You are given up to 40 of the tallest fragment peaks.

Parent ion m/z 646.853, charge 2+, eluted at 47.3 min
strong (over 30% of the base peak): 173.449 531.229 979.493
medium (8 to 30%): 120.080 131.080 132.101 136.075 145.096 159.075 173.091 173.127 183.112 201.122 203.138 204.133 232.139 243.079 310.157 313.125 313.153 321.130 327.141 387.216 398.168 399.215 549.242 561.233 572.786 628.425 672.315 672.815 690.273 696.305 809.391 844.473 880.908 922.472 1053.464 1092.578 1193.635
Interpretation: VTIGLLFW(+15.99)DGR (confidence 75%); none of these (confidence 25%)
Measured neutral mass: 1291.691 Da
What each peak is: 232.14 = y2 +GR, 549.24 = y4 +W(+15.99)D, 696.31 = y5 +F, 809.39 = y6 +L, 922.47 = y7 +L, 979.49 = y8 +G, 1092.58 = y9 +I, 1193.64 = y10 +T, 201.12 = b2 +VT, 531.23 = y4-H2O, 183.11 = b2-H2O, 173.13 = a2, 120.08 = Imm-F

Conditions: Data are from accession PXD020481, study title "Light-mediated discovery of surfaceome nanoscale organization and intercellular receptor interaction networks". Conditions of this sample: organism: Homo sapiens; material: purified holo-transferrin coupled to thiorhodamine singlet oxygen generator; biocytin-hydrazide: 5 mM; method: nanoLC reversed phase C18, Orbitrap Fusion Lumos, data-dependent acquisition. The protease here was trypsin. MS2 fragmentation method: HCD.